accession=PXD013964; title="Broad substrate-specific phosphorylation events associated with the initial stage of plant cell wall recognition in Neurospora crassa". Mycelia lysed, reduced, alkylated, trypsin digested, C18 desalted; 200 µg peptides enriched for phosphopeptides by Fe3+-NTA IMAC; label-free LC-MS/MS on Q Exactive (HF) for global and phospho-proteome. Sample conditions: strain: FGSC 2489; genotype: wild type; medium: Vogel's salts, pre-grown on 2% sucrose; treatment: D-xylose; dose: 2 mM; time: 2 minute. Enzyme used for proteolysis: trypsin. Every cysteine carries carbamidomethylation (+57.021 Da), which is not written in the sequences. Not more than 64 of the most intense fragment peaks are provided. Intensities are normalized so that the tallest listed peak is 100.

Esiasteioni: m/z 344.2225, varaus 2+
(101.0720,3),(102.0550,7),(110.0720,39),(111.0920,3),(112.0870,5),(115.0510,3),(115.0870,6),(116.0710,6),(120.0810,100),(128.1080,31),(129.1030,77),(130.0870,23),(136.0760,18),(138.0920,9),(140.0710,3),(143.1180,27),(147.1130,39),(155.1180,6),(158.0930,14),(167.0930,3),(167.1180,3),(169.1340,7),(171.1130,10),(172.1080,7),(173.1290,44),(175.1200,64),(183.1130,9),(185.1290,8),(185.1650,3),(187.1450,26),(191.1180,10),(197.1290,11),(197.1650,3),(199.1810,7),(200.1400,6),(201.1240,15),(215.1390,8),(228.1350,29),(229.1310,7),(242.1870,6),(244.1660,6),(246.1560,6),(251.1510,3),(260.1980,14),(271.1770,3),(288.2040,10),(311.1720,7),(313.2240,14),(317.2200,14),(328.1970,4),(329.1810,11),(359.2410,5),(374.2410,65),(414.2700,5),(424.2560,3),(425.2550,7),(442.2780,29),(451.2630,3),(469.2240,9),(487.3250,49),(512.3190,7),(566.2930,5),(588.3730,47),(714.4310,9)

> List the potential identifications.
* VTIGGLK - 99%

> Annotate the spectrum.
{"y1-H2O": 129.1030, "y1-NH3": 130.0870, "y1": 147.1130, "a2": 173.1290, "b2-H2O": 183.1130, "b2": 201.1240, "internal IGG": 228.1350, "y2-H2O": 242.1870, "y5++": 244.1660, "y2": 260.1980, "y3": 317.2200, "internal TIGG": 329.1810, "y4": 374.2410, "y5": 487.3250, "y6": 588.3730}

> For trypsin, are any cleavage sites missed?
No.

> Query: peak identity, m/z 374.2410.
The signal at m/z 374.2410 is annotated y4: the last 4 residues (GGLK), charge 1+.